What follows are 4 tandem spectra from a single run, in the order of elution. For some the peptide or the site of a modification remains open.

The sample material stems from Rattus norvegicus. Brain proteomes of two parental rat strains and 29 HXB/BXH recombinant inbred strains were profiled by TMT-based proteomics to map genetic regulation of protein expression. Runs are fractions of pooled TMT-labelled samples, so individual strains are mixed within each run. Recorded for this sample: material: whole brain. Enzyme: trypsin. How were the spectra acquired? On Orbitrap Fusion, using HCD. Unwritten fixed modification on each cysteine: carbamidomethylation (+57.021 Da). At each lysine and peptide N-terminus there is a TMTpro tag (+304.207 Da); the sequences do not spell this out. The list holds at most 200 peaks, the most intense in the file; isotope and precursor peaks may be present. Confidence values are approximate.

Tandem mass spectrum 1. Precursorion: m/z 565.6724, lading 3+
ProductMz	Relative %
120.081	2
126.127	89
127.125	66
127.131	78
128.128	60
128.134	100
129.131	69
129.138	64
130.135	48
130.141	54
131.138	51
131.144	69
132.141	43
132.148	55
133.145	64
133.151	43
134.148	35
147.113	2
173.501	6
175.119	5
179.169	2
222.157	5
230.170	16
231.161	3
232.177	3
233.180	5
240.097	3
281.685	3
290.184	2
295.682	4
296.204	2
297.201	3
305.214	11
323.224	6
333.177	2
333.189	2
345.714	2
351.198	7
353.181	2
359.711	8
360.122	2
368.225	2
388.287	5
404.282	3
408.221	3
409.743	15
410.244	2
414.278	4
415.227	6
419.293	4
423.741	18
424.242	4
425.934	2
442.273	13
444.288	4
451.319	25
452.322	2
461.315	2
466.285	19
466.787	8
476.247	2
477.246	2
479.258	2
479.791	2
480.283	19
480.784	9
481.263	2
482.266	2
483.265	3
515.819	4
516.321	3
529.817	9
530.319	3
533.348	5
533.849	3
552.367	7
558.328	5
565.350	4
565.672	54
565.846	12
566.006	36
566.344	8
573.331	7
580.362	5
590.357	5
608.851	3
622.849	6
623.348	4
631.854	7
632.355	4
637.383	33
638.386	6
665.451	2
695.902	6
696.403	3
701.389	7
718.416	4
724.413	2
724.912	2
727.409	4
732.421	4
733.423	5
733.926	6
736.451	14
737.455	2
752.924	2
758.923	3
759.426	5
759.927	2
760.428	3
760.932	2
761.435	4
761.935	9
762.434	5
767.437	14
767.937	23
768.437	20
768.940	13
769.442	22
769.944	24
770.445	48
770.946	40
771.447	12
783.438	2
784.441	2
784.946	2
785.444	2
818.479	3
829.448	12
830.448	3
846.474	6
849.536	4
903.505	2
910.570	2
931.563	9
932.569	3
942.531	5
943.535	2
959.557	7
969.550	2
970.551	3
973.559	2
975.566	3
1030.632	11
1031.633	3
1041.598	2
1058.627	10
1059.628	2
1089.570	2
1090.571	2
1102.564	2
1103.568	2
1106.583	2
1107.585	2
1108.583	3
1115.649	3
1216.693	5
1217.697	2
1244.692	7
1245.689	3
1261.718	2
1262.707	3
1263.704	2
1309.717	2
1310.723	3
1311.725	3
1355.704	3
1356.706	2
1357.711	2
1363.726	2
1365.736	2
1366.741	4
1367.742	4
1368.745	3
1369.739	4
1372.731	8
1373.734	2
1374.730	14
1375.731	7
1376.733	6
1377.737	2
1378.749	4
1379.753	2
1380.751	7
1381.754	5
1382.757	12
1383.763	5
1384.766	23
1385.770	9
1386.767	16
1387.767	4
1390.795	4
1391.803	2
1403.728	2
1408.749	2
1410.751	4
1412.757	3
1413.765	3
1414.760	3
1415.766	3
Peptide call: REQQRLEK [0.60]; else REQQLREK [0.30]
The order of two neighbouring residues is in doubt.
Measured neutral mass: 1693.995 Da
Annotation, taking the likeliest candidate:
tag reporter: 126.127
tag reporter: 127.125
tag reporter: 127.131
tag reporter: 128.128
tag reporter: 128.134
tag reporter: 129.131
tag reporter: 129.138
tag reporter: 130.135
tag reporter: 130.141
tag reporter: 131.138
tag reporter: 131.144
tag reporter: 132.141
tag reporter: 132.148
tag reporter: 133.145
tag reporter: 133.151
tag reporter: 134.148
b_1++: 231.161
b_2++: 295.682
intact tag: 305.214
b_3-NH3++: 351.198
b_3++: 359.711
b_4-NH3++: 415.227
b_4++: 423.741
b_4++ iso1: 424.242
y_1: 451.319
y_1 iso1: 452.322
b_1: 461.315
b_6++: 558.328
precursor+++: 565.672
precursor+++ iso1: 566.006
precursor+++ iso2: 566.344
b_2-NH3: 573.331
y_2: 580.362
b_2: 590.357
y_7-H2O++: 608.851
b_7++: 622.849
b_7++ iso1: 623.348
b_3-NH3: 701.389
b_3: 718.416
a_4: 818.479
b_4-NH3: 829.448
b_4-NH3 iso1: 830.448
b_4: 846.474
b_6: 1115.649
y_7-H2O: 1216.693
y_7-H2O iso1: 1217.697
b_7: 1244.692
b_7 iso1: 1245.689

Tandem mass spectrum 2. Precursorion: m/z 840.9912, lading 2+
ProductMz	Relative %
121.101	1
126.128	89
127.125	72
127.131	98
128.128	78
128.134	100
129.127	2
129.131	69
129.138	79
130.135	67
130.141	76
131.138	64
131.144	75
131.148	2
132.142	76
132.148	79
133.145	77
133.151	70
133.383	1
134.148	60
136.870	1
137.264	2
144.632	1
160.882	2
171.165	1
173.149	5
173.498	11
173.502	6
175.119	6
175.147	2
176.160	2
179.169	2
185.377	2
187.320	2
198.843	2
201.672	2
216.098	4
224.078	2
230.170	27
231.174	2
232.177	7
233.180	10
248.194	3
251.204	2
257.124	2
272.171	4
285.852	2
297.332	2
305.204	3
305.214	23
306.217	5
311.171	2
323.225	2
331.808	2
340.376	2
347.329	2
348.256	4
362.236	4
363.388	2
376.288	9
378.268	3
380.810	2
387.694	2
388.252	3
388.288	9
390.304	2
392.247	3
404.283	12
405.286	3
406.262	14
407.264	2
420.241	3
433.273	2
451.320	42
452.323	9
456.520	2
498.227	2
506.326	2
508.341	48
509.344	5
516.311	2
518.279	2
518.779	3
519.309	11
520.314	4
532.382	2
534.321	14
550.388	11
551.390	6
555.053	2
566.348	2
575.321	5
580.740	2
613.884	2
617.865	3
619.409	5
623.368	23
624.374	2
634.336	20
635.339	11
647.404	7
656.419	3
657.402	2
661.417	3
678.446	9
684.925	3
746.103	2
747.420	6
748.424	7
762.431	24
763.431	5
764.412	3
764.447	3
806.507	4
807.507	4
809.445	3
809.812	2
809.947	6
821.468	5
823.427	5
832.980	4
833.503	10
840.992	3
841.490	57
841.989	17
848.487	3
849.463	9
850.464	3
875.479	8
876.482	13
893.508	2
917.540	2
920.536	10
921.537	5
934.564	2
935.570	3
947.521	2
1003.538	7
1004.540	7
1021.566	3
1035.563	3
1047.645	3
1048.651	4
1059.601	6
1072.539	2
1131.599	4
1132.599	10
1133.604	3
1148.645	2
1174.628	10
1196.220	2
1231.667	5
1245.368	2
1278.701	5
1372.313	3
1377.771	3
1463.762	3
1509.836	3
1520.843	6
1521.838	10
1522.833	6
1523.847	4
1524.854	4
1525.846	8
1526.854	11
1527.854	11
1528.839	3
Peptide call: VDDLQQQVK [0.99]
From protein: Golgin subfamily A member 5 (Golga5, Q3ZU82)
Measured neutral mass: 1679.968 Da
Annotation:
tag reporter: 126.128
tag reporter: 127.125
tag reporter: 127.131
tag reporter: 128.128
tag reporter: 128.134
tag reporter: 129.127
tag reporter: 129.131
tag reporter: 129.138
tag reporter: 130.135
tag reporter: 130.141
tag reporter: 131.138
tag reporter: 131.144
tag reporter: 131.148
tag reporter: 132.142
tag reporter: 132.148
tag reporter: 133.145
tag reporter: 133.151
tag reporter: 134.148
intact tag: 305.214
intact tag iso1: 306.217
a_1: 376.288
b_1: 404.283
b_1 iso1: 405.286
y_1: 451.320
y_1 iso1: 452.323
b_2: 519.309
b_2 iso1: 520.314
y_2: 550.388
y_2 iso1: 551.390
b_3: 634.336
b_3 iso1: 635.339
y_3-NH3: 661.417
y_3: 678.446
b_4: 747.420
y_4: 806.507
y_4 iso1: 807.507
precursor++: 840.992
b_5: 875.479
y_5-NH3: 917.540
y_5: 934.564
b_6: 1003.538
b_6 iso1: 1004.540
y_6: 1047.645
y_6 iso1: 1048.651
b_7: 1131.599

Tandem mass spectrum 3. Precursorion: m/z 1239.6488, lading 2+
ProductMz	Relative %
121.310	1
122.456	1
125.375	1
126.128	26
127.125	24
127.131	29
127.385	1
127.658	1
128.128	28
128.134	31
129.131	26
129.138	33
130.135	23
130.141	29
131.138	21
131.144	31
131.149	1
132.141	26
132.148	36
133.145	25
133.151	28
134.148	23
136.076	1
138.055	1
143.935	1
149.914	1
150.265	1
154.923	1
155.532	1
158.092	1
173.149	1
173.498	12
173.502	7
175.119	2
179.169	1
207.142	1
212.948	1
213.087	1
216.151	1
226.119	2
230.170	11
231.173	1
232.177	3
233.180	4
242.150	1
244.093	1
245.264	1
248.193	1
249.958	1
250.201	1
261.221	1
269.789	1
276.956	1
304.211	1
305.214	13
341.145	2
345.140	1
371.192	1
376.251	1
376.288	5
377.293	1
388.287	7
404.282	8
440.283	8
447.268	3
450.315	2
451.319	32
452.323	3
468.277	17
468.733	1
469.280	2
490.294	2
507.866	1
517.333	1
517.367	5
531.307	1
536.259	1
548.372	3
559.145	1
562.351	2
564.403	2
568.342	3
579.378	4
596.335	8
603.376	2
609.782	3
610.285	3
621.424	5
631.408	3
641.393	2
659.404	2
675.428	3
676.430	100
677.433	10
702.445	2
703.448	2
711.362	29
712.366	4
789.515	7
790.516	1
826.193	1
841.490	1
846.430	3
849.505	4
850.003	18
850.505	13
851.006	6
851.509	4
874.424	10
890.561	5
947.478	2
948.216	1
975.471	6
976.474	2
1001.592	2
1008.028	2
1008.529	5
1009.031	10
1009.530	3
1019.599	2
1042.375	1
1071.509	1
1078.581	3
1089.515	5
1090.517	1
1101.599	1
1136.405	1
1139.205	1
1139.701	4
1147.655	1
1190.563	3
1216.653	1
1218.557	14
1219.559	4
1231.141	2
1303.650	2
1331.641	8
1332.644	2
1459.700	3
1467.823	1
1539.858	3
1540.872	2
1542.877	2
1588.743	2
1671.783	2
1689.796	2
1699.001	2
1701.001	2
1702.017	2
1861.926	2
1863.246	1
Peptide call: YQDYTNELQETLPQK [0.99]
From protein: Serine/threonine-protein kinase TBK1 (Tbk1, D4A7D3)
Measured neutral mass: 2477.283 Da
Annotation:
tag reporter: 126.128
tag reporter: 127.125
tag reporter: 127.131
tag reporter: 128.128
tag reporter: 128.134
tag reporter: 129.131
tag reporter: 129.138
tag reporter: 130.135
tag reporter: 130.141
tag reporter: 131.138
tag reporter: 131.144
tag reporter: 131.149
tag reporter: 132.141
tag reporter: 132.148
tag reporter: 133.145
tag reporter: 133.151
tag reporter: 134.148
imm(Y): 136.076
internal PQ: 226.119
internal LQ: 242.150
internal QD: 244.093
intact tag: 305.214
internal TNE: 345.140
internal ELQ: 371.192
a_1: 440.283
y_1: 451.319
y_1 iso1: 452.323
b_1: 468.277
b_1 iso1: 469.280
y_2-NH3: 562.351
a_2: 568.342
y_2: 579.378
b_2: 596.335
y_3-NH3: 659.404
y_3: 676.430
y_3 iso1: 677.433
b_3: 711.362
b_3 iso1: 712.366
y_4: 789.515
y_4 iso1: 790.516
a_4: 846.430
b_4: 874.424
y_5: 890.561
a_5: 947.478
b_5: 975.471
b_5 iso1: 976.474
y_6-H2O: 1001.592
y_6: 1019.599
b_6-H2O: 1071.509
b_6: 1089.515
b_6 iso1: 1090.517
y_7: 1147.655
a_7: 1190.563
b_7: 1218.557
b_7 iso1: 1219.559
precursor-NH3++: 1231.141
a_8: 1303.650
b_8: 1331.641
b_8 iso1: 1332.644
b_9: 1459.700
b_10: 1588.743
b_11-H2O: 1671.783
b_11: 1689.796

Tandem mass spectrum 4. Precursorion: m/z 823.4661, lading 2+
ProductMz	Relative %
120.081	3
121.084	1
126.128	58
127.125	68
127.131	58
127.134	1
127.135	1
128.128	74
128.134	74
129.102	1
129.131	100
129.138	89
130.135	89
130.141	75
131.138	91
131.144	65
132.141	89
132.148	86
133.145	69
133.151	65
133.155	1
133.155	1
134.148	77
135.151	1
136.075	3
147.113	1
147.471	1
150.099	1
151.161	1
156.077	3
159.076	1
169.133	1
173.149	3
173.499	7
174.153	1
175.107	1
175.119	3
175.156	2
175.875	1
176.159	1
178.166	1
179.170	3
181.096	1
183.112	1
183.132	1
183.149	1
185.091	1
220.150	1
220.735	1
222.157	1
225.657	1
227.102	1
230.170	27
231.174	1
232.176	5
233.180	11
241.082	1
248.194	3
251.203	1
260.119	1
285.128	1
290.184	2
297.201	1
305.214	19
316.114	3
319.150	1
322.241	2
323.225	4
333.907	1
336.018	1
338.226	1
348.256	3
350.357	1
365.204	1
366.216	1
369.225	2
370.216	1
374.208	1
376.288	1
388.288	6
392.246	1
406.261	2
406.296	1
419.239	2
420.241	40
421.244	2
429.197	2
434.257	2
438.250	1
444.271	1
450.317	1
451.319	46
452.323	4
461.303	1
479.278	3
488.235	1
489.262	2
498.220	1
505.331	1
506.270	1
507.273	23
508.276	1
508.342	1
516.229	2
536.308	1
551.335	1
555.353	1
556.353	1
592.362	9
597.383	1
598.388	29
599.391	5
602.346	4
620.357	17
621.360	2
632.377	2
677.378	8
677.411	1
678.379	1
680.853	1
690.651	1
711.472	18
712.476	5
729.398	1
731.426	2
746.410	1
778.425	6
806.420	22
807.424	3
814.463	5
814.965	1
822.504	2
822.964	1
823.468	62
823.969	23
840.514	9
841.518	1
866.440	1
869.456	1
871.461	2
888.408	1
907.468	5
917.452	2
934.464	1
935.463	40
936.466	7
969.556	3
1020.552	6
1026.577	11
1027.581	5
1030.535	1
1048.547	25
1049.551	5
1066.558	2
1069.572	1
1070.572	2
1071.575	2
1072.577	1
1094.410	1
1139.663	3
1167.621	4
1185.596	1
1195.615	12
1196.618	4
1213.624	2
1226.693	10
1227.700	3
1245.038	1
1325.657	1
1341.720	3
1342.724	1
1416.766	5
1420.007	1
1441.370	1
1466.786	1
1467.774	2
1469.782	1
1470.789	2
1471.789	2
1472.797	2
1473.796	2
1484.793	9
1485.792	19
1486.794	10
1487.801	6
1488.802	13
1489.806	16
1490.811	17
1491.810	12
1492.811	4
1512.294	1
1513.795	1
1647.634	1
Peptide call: DSLGEELFK [0.99]
Measured neutral mass: 1644.918 Da
Annotation:
imm(F): 120.081
imm(F) iso1: 121.084
tag reporter: 126.128
tag reporter: 127.125
tag reporter: 127.131
tag reporter: 127.134
tag reporter: 127.135
tag reporter: 128.128
tag reporter: 128.134
tag reporter: 129.131
tag reporter: 129.138
tag reporter: 130.135
tag reporter: 130.141
tag reporter: 131.138
tag reporter: 131.144
tag reporter: 132.141
tag reporter: 132.148
tag reporter: 133.145
tag reporter: 133.151
tag reporter: 133.155
tag reporter: 133.155
tag reporter: 134.148
tag reporter: 135.151
intact tag: 305.214
internal GEE: 316.114
a_1: 392.246
b_1: 420.241
b_1 iso1: 421.244
internal LGEE: 429.197
y_1: 451.319
y_1 iso1: 452.323
a_2: 479.278
b_2-H2O: 489.262
b_2: 507.273
b_2 iso1: 508.276
a_3: 592.362
y_2: 598.388
y_2 iso1: 599.391
b_3-H2O: 602.346
b_3: 620.357
b_3 iso1: 621.360
b_4: 677.378
b_4 iso1: 678.379
y_3: 711.472
y_3 iso1: 712.476
a_5: 778.425
b_5: 806.420
b_5 iso1: 807.424
precursor-H2O++: 814.463
precursor-H2O++ iso1: 814.965
y_4-H2O: 822.504
precursor++: 823.468
precursor++ iso1: 823.969
y_4: 840.514
y_4 iso1: 841.518
a_6: 907.468
b_6-H2O: 917.452
b_6: 935.463
b_6 iso1: 936.466
y_5: 969.556
a_7: 1020.552
y_6: 1026.577
y_6 iso1: 1027.581
b_7-H2O: 1030.535
b_7: 1048.547
b_7 iso1: 1049.551
y_7: 1139.663
a_8: 1167.621
b_8: 1195.615
b_8 iso1: 1196.618
y_8: 1226.693
y_8 iso1: 1227.700